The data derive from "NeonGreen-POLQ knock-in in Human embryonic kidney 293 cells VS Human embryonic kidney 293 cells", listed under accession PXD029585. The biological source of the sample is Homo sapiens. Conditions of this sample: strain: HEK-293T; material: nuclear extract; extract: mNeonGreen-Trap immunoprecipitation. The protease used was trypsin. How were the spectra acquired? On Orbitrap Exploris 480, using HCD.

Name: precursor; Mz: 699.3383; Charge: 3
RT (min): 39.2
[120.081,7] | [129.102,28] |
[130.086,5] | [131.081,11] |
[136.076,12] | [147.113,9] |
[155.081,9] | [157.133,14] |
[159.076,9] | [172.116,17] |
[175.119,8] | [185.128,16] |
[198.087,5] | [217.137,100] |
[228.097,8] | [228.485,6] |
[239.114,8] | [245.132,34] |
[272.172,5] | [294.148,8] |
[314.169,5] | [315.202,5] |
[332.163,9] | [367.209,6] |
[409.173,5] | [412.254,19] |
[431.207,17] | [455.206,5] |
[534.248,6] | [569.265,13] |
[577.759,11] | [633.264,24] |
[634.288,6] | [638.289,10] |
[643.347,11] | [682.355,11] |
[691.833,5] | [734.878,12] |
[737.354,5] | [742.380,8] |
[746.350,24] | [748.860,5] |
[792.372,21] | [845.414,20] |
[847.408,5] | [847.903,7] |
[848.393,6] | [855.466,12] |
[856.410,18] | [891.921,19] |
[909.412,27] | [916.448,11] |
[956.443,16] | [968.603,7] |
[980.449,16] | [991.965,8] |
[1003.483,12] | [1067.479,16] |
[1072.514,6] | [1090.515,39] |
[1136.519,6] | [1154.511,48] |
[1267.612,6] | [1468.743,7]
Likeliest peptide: LAEAQSNSFSESSELGQRR
Match probability: 90%
Chemical formula: C85H138N28O34 | Precursor mass error: +0.0 ppm | Share of listed intensity explained: 18% | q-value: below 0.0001 | Species: Homo sapiens | Observed mass: 2094.993 Da
Peaks accounted for: {"y1": 175.119, "y12++": 691.833, "y13++": 748.860, "y14++": 792.372, "y15++": 856.410, "y16++": 891.921, "y17++": 956.443, "y18++": 991.965, "b2": 185.128, "b3": 314.169, "y15-H2O++": 847.408, "a2": 157.133, "imm. F": 120.081, "y15-H2O++ isotope": 847.903}
Looks chimeric with: MLSSAYISDHM[Oxidation]K [z=2] - y1 147.113, b2 245.132, y2 294.148, b3 332.163, y3 431.207, y5 633.264, y6 746.350, y7 909.412, y8 980.449, y9 1067.479, y10 1154.511